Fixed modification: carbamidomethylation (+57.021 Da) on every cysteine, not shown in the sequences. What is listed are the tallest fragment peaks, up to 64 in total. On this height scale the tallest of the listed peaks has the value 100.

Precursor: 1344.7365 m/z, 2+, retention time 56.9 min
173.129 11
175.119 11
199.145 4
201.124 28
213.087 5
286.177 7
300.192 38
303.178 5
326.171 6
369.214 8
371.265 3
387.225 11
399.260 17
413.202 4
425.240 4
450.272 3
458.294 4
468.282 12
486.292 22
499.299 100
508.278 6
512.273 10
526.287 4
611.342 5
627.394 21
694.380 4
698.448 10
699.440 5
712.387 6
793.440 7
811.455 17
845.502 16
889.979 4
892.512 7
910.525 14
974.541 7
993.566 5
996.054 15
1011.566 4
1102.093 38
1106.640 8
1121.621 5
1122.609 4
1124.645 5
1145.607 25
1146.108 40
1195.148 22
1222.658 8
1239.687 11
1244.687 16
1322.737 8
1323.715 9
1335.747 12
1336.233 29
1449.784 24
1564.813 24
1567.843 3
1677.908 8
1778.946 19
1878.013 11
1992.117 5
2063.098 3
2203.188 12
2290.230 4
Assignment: TVVVSPDIVTIDLNTFEFAKPVQR
ID confidence: secure
Modified residues: none
Protein: Polypeptide N-acetylgalactosaminyltransferase 6 (GALNT6, Q8NCL4)
Protein's organism: Homo sapiens
Measured neutral mass: 2687.458 Da
Order not fixed by the main ion series: T1-V2, P6-D7, L13-N14, F18-A19, P21-V22
Ions assigned:
* 175.119 = y1
* 303.178 = y2
* 499.299 = y4
* 627.394 = y5
* 845.502 = y7
* 974.541 = y8
* 1121.621 = y9
* 1222.658 = y10
* 1449.784 = y12
* 1564.813 = y13
* 1677.908 = y14
* 1778.946 = y15
* 889.979 = y15^2+
* 1878.013 = y16
* 996.054 = y17^2+
* 2203.188 = y19
* 1102.093 = y19^2+
* 2290.230 = y20
* 1145.607 = y20^2+
* 1195.148 = y21^2+
* 1244.687 = y22^2+
* 201.124 = b2
* 300.192 = b3
* 399.260 = b4
* 486.292 = b5
* 811.455 = b8
* 910.525 = b9
* 1011.566 = b10
* 1239.687 = b12
* 468.282 = b5-18
* 793.440 = b8-18
* 892.512 = b9-18
* 993.566 = b10-18
* 1106.640 = b11-18
* 173.129 = a2
* 371.265 = a4
* 458.294 = a5
* 1336.233 = prec-17^2+
* 199.145 = internal VV
* 213.087 = internal PD
* 286.177 = internal VVS
* 326.171 = internal PDI
* 413.202 = internal SPDI
* 425.240 = internal PDIV
* 526.287 = internal PDIVT
* 1146.108 = y20^2+ iso1

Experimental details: The sample under study is from Homo sapiens. Protease for the digest: trypsin. Dissociation method: HCD.